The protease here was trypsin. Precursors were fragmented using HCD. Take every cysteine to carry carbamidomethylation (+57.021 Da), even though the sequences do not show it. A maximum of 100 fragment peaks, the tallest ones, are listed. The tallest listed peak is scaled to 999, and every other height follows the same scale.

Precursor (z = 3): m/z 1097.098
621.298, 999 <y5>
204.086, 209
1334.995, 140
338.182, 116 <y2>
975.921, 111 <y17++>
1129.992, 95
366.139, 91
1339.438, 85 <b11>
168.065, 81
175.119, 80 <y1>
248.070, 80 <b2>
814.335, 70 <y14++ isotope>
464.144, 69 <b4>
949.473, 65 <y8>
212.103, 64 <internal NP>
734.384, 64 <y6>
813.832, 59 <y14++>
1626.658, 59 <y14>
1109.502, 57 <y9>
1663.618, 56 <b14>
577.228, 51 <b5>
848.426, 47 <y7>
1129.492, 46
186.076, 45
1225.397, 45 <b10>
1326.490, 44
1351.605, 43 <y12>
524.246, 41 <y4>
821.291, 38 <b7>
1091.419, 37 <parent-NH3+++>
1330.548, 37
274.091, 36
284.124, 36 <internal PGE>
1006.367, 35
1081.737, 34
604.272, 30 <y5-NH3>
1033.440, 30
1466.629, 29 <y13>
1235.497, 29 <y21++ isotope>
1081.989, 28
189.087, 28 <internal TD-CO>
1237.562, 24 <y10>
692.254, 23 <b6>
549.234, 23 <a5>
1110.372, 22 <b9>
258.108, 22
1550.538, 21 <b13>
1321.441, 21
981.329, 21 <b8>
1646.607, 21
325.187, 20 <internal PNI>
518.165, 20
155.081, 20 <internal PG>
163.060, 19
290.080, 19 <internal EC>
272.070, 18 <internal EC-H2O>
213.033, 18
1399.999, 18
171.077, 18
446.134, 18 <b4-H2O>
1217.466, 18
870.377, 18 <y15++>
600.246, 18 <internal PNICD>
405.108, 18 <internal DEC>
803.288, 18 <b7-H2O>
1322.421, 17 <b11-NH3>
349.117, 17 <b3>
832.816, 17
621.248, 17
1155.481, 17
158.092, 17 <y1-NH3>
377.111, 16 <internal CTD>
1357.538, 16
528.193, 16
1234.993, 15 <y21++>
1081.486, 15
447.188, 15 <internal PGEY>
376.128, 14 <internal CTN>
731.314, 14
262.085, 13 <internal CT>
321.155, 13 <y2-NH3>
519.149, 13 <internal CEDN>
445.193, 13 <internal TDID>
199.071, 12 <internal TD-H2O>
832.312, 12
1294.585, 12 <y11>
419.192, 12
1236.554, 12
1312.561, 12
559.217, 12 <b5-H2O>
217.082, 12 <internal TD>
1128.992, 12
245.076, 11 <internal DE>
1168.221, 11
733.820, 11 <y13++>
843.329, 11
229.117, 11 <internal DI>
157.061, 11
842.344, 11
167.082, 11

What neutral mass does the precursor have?
3288.272 Da, calculated as (m/z − 1.00728) × 3.

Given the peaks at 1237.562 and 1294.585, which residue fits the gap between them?
With a residue mass of 57.021, glycine (G) matches the gap of 57.023.

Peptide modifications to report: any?
Negative.

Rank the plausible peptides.
SCTDIDECEDNPNICDGGQCTNIPGEYR
Match confidence: very strong